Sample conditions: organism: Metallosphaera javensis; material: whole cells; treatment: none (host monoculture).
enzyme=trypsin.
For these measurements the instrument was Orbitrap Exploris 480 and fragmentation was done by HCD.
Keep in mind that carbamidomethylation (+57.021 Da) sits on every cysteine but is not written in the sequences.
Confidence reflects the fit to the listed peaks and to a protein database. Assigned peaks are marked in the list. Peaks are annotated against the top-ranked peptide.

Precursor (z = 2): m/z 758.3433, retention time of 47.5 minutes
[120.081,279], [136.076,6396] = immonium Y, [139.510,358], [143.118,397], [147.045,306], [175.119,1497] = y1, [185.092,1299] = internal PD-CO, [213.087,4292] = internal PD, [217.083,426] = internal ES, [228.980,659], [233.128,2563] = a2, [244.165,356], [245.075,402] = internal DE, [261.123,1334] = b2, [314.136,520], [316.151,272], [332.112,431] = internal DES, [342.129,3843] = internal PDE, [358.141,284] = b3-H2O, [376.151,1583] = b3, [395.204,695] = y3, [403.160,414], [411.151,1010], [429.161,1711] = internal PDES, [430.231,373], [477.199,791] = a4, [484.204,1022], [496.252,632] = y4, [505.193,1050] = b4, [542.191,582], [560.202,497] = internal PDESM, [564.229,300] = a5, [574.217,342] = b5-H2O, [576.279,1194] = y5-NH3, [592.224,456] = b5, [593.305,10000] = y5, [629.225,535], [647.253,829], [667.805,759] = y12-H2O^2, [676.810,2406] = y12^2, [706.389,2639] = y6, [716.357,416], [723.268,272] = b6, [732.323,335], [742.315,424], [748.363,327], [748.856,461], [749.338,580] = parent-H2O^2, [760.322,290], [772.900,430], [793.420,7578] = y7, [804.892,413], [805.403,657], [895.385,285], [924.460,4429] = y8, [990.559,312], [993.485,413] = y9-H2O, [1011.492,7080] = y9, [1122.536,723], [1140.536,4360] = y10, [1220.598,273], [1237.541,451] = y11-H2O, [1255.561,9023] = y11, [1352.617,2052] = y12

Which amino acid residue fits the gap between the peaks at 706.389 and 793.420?
The gap amounts to 87.031; the matching residue is serine (S) at residue mass 87.032.

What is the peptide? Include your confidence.
YPDESMSLPTGYR
Match confidence: 0.99
Also possible: none in contention

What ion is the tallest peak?
The ion y5 accounts for m/z 593.305: the last 5 residues (PTGYR), charge 1+.

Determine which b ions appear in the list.
b2, b3, b4, b5 and b6.